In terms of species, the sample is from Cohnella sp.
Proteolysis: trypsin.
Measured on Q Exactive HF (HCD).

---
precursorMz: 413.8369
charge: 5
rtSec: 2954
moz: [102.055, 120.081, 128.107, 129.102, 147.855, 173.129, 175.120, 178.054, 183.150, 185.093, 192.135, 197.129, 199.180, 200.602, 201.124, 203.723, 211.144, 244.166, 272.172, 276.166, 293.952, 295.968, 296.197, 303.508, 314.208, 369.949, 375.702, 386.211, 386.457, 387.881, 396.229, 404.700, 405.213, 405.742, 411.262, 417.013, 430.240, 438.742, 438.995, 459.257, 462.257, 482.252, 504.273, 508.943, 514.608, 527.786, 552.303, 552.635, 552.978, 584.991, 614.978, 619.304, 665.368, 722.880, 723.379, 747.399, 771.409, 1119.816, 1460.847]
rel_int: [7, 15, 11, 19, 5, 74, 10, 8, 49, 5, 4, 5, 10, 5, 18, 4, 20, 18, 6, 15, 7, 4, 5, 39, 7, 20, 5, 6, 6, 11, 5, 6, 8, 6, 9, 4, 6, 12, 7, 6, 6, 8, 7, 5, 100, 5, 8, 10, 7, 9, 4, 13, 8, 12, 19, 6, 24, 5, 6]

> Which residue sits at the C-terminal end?
Arginine (R)

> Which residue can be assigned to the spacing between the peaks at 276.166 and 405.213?
Delta = 129.047; match: glutamate (E) (residue mass 129.043).

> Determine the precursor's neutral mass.
2064.148 Da, which is the difference m/z − 1.00728 multiplied by 5.

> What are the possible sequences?
SLLPLPDKFHGLKDVETR
Match confidence: 99%
Alternatives: nothing close

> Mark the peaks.
102.055 = imm E, 120.081 = imm F, 173.129 = a2, 175.120 = y1, 183.150 = int LP-28, 201.124 = b2, 211.144 = int LP, 276.166 = y2, 296.197 = b3-18, 314.208 = b3, 405.213 = y3, 411.262 = b4, 459.257 = y8^2, 482.252 = y12^3, 504.273 = y4, 514.608 = y13^3, 527.786 = y9^2, 552.303 = y14^3, 552.635 = y14^3 M+1, 619.304 = y5, 665.368 = y11^2, 722.880 = y12^2, 723.379 = y12^2 M+1, 747.399 = y6, 771.409 = y13^2

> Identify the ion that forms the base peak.
Identity of m/z 514.608: y13^3 - the last 13 residues (PDKFHGLKDVETR), charge 3+.

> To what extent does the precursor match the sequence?
The theoretical value, m/z 413.8346, yields a relative error of +5.5 ppm.

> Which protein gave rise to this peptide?
Lysine--tRNA ligase (lysS, A0A3D9IRP9, Cohnella phaseoli), residues 149 to 166; the same sequence is also encoded elsewhere (other genes: 1).

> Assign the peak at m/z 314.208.
m/z 314.208 is b3: the first 3 residues (SLL), charge 1+.